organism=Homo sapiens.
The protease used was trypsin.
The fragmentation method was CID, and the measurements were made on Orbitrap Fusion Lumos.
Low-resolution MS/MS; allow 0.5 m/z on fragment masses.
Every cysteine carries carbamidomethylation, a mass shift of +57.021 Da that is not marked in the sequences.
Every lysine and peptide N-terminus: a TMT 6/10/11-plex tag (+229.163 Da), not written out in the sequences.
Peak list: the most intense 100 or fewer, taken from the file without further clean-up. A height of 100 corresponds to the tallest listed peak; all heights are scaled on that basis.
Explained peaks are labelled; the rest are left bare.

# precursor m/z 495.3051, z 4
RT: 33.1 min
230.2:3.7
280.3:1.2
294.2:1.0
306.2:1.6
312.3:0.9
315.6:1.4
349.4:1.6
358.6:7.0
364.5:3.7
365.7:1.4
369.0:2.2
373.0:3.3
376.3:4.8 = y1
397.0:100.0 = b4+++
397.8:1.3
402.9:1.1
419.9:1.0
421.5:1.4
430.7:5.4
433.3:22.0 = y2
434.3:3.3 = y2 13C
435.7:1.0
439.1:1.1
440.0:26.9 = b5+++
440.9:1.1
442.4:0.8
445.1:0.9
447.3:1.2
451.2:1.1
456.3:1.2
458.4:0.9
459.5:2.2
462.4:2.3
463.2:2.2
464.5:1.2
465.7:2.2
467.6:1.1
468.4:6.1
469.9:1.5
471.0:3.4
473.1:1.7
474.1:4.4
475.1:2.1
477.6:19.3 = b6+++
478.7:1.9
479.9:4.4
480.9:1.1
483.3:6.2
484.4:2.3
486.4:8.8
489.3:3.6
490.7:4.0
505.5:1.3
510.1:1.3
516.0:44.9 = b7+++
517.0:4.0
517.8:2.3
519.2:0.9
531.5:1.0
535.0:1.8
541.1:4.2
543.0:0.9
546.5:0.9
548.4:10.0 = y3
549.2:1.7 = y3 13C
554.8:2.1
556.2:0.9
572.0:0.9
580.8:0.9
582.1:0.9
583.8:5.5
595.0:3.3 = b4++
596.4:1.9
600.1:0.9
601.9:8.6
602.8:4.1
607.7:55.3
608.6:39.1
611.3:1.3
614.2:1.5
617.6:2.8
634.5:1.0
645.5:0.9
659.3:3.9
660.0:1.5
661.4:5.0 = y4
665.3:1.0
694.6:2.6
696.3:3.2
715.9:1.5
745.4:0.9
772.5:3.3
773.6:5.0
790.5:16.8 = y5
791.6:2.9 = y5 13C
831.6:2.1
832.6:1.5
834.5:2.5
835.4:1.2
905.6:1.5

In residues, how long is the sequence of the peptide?
Number of residues: 9.

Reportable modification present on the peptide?
No, nothing to report.

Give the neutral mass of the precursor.
By the relation M = (m/z − 1.00728) × 4, M is 1977.191 Da.

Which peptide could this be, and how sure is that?
KKEDELDGK - 0.99

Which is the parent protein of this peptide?
Chromatin-remodeling ATPase INO80 (INO80, Q9ULG1), residues 1309 to 1317.

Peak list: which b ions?
b4, b5, b6 and b7.

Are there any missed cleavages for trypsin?
2 in total, after K1 and K2.